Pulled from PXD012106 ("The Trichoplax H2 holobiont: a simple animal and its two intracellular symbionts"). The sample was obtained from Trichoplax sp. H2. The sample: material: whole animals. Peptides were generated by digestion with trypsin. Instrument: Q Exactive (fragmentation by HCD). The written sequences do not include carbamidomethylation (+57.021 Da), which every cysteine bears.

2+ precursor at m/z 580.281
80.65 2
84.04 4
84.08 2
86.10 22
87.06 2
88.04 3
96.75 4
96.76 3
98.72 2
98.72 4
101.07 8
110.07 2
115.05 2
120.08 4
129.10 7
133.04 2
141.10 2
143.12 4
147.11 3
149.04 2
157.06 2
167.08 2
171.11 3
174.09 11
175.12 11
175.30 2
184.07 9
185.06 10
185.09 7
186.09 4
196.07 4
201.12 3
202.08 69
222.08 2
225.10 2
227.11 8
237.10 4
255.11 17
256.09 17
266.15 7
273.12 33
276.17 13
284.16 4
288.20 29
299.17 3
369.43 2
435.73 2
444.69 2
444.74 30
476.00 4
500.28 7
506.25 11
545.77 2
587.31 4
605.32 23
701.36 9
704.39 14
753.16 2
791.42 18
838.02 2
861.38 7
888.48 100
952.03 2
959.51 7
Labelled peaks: y(1) +R (175.12), y(2) +L (288.20), y(4) +PD (500.28), y(5) +S (587.31), y(6) +N (701.36), y(7) +C (861.38), b(2) +IG (171.11), b(3) +Q (299.17), a(2) (143.12), imm(Q-NH3) (84.04), imm(L/I) (86.10), imm(N) (87.06), imm(D) (88.04), imm(Q) (101.07), imm(C(cam)) (133.04)
Interpretation: IGQCNSPDLR
Assignment confidence: 0.99
Modifications: only the fixed ones
Explained intensity: 19%
Cleavages seen: 7 of 9
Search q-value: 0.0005
Stretches of unproven order: I1-G2, P7-D8
Likely interfering peptide: NSAPSVVTETR [z=2] - b(2) (202.08), b(3) (273.12), y(2) (276.17), y(4) (506.25), y(5) (605.32), y(6) (704.39), y(7) (791.42), y(8) (888.48), y(9) (959.51)